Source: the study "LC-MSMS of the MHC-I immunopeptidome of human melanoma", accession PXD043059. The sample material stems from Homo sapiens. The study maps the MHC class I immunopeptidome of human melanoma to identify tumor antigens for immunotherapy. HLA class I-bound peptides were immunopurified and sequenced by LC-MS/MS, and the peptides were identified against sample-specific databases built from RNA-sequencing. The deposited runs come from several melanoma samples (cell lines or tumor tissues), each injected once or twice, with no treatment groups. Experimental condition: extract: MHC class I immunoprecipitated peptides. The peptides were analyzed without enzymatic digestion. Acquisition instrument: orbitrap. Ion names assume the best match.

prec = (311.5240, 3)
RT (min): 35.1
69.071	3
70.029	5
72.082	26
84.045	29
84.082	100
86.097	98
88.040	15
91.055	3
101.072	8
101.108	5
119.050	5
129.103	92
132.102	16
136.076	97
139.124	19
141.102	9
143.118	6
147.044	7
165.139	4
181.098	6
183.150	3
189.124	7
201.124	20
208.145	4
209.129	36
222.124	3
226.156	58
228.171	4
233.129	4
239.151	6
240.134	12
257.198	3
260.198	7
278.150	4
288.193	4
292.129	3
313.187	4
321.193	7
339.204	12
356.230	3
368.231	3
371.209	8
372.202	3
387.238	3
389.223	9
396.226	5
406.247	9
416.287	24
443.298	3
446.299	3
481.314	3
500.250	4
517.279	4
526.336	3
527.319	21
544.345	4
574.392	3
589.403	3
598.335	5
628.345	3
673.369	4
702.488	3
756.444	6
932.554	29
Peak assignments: 132.102 is y1 | 189.124 is y2 | 288.193 is y3 | 416.287 is y4 | 544.345 is y5 | 226.156 is b2 | 389.223 is b3 | 517.279 is b4 | 527.319 is y5-NH3 | 208.145 is b2-H2O | 209.129 is b2-NH3 | 371.209 is b3-H2O | 500.250 is b4-NH3 | 628.345 is b5-NH3 | 101.108 is a1 | 932.554 is precursor | 228.171 is int(KV) | 292.129 is int(YQ) | 356.230 is int(QKV) | 673.369 is int(PYQKVG) | 72.082 is imm V | 84.045 is imm Q-NH3 | 84.082 is imm K-NH3 | 86.097 is imm L/I | 101.072 is imm Q | 136.076 is imm Y
Candidates, best first:
- KPYQKVGL, 99%
Modified residues: none
Molecular formula: C44H73N11O11
Bond coverage: 6 of 7
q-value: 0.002
Protein match: SWI/SNF-related matrix-associated actin-dependent regulator of chromatin subfamily A containing DEAD/H box 1 (SMARCAD1, Q9H4L7)